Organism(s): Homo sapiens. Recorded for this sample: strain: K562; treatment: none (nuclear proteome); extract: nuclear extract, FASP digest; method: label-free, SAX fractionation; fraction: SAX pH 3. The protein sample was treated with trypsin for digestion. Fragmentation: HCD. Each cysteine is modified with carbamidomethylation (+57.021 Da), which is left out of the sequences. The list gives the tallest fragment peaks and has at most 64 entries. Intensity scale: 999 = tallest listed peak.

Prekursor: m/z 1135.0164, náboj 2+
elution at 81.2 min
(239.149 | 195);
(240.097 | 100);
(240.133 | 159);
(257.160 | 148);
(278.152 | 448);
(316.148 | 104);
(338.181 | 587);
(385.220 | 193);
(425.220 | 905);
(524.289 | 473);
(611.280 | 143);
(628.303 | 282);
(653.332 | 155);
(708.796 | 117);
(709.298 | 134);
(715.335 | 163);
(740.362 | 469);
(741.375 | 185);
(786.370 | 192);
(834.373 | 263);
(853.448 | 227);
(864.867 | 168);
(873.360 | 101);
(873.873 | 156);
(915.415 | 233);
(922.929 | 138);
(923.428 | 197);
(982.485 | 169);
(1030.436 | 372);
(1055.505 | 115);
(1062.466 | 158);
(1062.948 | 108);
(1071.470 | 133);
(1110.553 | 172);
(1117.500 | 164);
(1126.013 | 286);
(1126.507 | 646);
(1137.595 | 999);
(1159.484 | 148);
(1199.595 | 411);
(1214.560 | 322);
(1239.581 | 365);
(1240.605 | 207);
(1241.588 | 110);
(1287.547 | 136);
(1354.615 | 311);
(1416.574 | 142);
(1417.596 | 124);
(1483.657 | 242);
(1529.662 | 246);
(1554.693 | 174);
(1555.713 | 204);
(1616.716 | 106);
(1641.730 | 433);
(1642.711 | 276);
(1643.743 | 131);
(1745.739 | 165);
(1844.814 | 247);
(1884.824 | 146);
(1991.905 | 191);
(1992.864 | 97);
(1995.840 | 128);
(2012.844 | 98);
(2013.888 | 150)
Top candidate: KQQNESAEDEQELSEVFMK
Reliability: 0.99
Chemical formula: C94H149N25O38S
Precursor mass error: -1.5 ppm
Intensity explained: 66%
Protein: DNA-directed RNA polymerase II subunit RPB4 (POLR2D, O15514)
Protein positions: 45-63
Protein's organism: Homo sapiens
Measured neutral mass: 2268.018 Da
Residues whose order the peaks leave open: K1-Q2, N4-E5, M18-K19
Peak assignments: 239.15 (b2-H2O); 240.13 (b2-NH3); 257.16 (b2); 278.15 (y2); 316.15 (internal SEV); 385.22 (b3); 425.22 (y3); 524.29 (y4); 611.28 (b5-NH3); 628.30 (b5); 653.33 (y5); 708.80 (b12^2+); 709.30 (b12^2+ M+1); 715.34 (b6); 740.36 (y6); 786.37 (b7); 853.45 (y7); 864.87 (b15-NH3^2+); 873.36 (b15^2+); 915.42 (b8); 982.49 (y8); 1030.44 (b9); 1062.47 (y18-NH3^2+); 1110.55 (y9); 1126.01 (precursor-H2O^2+); 1126.51 (precursor-NH3^2+); 1159.48 (b10); 1239.58 (y10); 1287.55 (b11); 1354.62 (y11); 1416.57 (b12); 1483.66 (y12); 1529.66 (b13); 1554.69 (y13); 1616.72 (b14); 1641.73 (y14); 1745.74 (b15); 1844.81 (b16); 1884.82 (y16); 1991.91 (b17); 1995.84 (y17-NH3); 2012.84 (y17)